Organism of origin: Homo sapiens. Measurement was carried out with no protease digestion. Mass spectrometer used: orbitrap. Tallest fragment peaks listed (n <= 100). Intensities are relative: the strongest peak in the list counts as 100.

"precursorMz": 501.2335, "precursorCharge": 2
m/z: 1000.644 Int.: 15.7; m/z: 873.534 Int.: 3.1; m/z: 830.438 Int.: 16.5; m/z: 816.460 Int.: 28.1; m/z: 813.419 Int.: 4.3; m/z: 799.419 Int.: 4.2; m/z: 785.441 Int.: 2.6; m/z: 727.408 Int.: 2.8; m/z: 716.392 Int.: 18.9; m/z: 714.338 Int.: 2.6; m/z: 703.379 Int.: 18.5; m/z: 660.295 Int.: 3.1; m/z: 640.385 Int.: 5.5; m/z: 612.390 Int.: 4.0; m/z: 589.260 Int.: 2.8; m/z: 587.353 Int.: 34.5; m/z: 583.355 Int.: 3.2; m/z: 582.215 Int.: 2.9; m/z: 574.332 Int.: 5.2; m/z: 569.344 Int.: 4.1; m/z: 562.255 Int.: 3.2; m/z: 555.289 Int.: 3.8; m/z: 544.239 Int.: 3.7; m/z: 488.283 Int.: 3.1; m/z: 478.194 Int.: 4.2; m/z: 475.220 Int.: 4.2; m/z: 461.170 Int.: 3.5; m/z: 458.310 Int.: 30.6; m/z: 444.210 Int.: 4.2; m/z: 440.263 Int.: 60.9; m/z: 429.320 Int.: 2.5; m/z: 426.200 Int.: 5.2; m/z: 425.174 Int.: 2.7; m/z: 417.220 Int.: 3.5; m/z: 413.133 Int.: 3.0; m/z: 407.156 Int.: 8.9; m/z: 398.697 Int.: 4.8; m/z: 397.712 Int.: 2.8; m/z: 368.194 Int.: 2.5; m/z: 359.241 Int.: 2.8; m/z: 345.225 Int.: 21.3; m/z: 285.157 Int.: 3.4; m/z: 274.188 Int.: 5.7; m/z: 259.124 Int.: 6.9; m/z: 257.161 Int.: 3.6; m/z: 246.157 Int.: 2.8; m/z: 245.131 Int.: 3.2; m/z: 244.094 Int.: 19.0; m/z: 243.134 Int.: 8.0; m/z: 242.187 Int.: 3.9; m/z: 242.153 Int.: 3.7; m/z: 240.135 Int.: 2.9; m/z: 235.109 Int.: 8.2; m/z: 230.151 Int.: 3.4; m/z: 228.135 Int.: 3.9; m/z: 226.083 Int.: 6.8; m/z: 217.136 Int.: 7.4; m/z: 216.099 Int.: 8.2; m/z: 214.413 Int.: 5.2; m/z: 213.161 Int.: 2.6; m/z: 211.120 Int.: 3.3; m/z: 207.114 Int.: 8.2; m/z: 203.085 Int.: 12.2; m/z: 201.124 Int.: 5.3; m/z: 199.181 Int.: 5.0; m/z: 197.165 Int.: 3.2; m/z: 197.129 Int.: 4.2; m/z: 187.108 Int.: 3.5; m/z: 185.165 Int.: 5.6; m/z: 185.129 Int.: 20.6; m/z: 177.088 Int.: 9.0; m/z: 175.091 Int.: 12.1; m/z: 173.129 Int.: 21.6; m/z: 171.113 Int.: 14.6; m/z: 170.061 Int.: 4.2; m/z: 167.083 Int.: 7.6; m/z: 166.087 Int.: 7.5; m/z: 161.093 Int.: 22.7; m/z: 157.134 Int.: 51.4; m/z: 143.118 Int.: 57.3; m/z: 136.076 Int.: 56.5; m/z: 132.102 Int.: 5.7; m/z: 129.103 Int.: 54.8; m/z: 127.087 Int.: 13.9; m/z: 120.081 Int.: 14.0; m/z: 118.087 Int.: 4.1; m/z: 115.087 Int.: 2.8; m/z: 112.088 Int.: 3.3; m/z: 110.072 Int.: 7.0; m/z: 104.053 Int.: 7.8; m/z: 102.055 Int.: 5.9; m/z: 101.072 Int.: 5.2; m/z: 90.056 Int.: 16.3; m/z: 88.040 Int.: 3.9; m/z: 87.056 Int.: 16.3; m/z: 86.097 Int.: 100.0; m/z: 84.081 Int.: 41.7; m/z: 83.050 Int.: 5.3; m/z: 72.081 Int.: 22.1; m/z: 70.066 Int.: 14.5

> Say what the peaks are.
90.056: y1, 161.093: y2, 201.124: b2, 444.210: b4, 426.200: b4-H2O, 589.260: b5-H2O, 660.295: b6-H2O, 173.129: a2, 407.156: int. NEY, 478.194: int. NEYA, 86.097: Imm-L/I, 87.056: Imm-N, 102.055: Imm-E, 136.076: Imm-Y

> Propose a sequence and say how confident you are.
SLNEYAYAA
Chance of being right: 0.90
Competing matches: n/a